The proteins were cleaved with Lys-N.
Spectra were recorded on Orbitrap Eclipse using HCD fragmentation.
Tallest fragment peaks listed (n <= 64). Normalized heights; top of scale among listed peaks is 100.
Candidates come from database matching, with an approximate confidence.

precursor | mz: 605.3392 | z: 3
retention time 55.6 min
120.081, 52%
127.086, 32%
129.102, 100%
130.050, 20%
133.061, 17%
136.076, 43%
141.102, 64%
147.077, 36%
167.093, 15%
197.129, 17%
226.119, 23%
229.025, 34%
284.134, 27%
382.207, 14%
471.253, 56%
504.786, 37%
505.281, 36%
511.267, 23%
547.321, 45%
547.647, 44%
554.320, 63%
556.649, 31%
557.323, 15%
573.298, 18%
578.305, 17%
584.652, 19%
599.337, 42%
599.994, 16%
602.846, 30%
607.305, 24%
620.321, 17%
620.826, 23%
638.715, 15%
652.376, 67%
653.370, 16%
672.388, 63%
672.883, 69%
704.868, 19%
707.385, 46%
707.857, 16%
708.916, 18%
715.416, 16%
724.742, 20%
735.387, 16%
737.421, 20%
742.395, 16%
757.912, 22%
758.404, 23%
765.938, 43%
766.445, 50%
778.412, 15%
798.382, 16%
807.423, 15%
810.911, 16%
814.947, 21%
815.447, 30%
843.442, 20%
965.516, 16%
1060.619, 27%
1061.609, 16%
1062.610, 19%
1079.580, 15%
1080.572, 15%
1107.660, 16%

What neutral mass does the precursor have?
1812.996 Da, found by subtracting 1.00728 from the m/z and multiplying the difference by 3.

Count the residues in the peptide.
It contains 18 residues.

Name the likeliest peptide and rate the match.
1. KGLD[Carbamidomethyl]PARVNVPVIGGHAG (prob. 85%)

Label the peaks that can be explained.
b3-H2O 2+: 141.102
y2: 147.077
y3: 284.134
b4: 471.253
b9 2+: 504.786
y6: 511.267
b10 2+: 554.320
p-H2O 3+: 599.337
b11 2+: 602.846
b12 2+: 652.376
y14 2+: 672.388
y8: 707.385
b13 2+: 708.916
b14 2+: 737.421
y15 2+: 758.404
b15 2+: 765.938
b15 2+ isotope: 766.445
b7-NH3: 778.412
y16 2+: 814.947
y16 2+ isotope: 815.447
y17 2+: 843.442

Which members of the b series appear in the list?
b4, b9, b10, b11, b12, b13, b14 and b15.